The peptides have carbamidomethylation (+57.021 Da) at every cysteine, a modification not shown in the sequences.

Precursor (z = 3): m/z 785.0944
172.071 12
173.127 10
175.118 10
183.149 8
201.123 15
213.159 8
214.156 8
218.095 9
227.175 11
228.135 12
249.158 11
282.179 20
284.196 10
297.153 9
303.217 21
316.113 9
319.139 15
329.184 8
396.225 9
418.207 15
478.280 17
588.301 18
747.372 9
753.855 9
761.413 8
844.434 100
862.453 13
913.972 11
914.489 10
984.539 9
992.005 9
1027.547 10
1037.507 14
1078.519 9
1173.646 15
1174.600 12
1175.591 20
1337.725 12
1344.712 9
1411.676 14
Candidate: ISVAGVTSSN(+0.98)VGYLAHAIHQVTK
Assignment confidence: about even
Could also be: ISVAGVTSSNVGYLAHAIHQVTK picked at isotope +1 (less likely)
Neutral mass: 2352.261 Da
Peak annotations (top candidate): a2 at 173.127 | b2 at 201.123 | b3-H2O at 282.179 | b18-H2O(2+) at 862.453 | y17(2+) at 913.972 | y19(2+) at 992.005 | y20(2+) at 1027.547 | y12 at 1337.725

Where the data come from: The analysed material came from Homo sapiens. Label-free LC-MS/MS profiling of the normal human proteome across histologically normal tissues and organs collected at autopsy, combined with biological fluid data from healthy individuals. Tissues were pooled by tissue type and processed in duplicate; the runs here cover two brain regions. Cleavage enzyme: trypsin. Fragmentation by HCD; spectra measured on Q Exactive HF.